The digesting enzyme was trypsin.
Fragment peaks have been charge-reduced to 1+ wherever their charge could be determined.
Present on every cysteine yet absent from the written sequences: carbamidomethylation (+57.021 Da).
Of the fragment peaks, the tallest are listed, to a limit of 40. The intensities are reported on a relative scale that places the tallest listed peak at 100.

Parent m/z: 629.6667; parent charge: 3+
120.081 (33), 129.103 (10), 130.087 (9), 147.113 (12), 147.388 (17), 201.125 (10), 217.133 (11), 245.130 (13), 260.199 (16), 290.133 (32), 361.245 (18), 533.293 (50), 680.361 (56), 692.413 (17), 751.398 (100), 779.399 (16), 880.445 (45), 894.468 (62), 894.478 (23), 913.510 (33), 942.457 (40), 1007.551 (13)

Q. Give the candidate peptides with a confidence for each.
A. KHEALLSDLEAFGN[Deamidated]TIK [secure, 98%]

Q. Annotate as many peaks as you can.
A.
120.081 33 imm(F)
129.103 10 y(1)-H2O
130.087 9 y(1)-NH3
147.113 12 y(1)
147.388 17 ?
201.125 10 internal LS
217.133 11 ?
245.130 13 ?
260.199 16 y(2)
290.133 32 ?
361.245 18 y(3)
533.293 50 y(5)
680.361 56 y(6)
692.413 17 b(6)
751.398 100 y(7)
779.399 16 ?
880.445 45 y(8)
894.468 62 b(8)
894.478 23 ?
913.510 33 ?
942.457 40 ?
1007.551 13 b(9)